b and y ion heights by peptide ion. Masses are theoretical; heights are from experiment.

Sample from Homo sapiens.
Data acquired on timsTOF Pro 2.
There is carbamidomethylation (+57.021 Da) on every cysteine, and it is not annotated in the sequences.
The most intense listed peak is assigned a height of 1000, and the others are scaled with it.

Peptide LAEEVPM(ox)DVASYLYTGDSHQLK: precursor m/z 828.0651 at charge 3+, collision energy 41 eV
443.214   454 (b4)
542.282   1000 (b5)
612.346   355 (y5)
727.373   382 (y6)
784.395   322 (y7)
786.370   164 (b7)
885.442   625 (y8)
970.957   606 (y17(2+))
1020.491   474 (y18(2+))
1048.506   441 (y9)
1149.533   691 (y20(2+))
1161.590   296 (y10)
1185.052   539 (y21(2+))
1434.682   428 (b13)

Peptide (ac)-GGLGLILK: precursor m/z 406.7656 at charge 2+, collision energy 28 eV
260.197   549 (y2)
270.145   746 (b3)
327.166   959 (b4)
373.281   836 (y3)
440.250   492 (b5)
486.365   541 (y4)
553.334   1000 (b6)

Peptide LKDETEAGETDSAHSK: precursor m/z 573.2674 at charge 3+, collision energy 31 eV
486.256   579 (b4)
529.273   145 (y5)
587.304   270 (b5)
644.300   585 (y6)
716.346   335 (b6)
745.348   421 (y7)
844.405   250 (b8)
874.390   421 (y8)
931.412   1000 (y9)
1002.449   441 (y10)

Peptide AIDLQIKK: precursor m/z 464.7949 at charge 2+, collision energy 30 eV
300.155   700 (b3)
413.239   987 (b4)
541.298   1000 (b5)
629.434   763 (y5)
744.461   938 (y6)
857.545   575 (y7)

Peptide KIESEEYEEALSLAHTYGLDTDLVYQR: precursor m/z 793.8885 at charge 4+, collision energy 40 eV
303.178   192 (y2)
371.229   244 (b3)
447.738   276 (y7(2+))
458.261   172 (b4)
466.241   528 (y3)
504.730   356 (b8(2+))
565.309   1000 (y4)
569.251   276 (b9(2+))
587.304   208 (b5)
604.770   240 (b10(2+))
678.393   264 (y5)
716.346   384 (b6)
793.420   424 (y6)
826.407   220 (y14(2+))
865.418   256 (b15(2+))
879.409   232 (b7)
882.949   252 (y15(2+))
894.468   220 (y7)
926.465   224 (y16(2+))
983.007   312 (y17(2+))
997.473   252 (b17(2+))
1008.452   148 (b8)
1009.495   220 (y8)
1025.984   160 (b18(2+))
1083.047   240 (y19(2+))
1137.495   104 (b9)
1140.039   188 (b20(2+))
1190.563   300 (b21(2+))
1208.532   172 (b10)
1248.077   168 (b22(2+))
1304.619   84 (b23(2+))
1354.153   332 (b24(2+))
1401.659   528 (y24(2+))
1408.648   180 (b12)
1443.711   36 (y12)
1521.732   100 (b13)
1580.770   160 (y13)

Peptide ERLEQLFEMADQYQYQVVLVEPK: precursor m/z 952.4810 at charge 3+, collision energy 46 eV
472.277   80 (y4)
523.269   1000 (b8(2+))
585.361   277 (y5)
656.336   643 (b5)
681.822   893 (b11(2+))
684.429   706 (y6)
769.420   491 (b6)
783.497   884 (y7)
827.383   679 (b13(2+))
911.556   848 (y8)
916.489   357 (b7)
1036.973   804 (b16(2+))
1045.531   179 (b8)
1074.619   375 (y9)
1086.507   625 (b17(2+))
1202.678   312 (y10)
1247.609   428 (b10)
1362.636   509 (b11)
1365.741   607 (y11)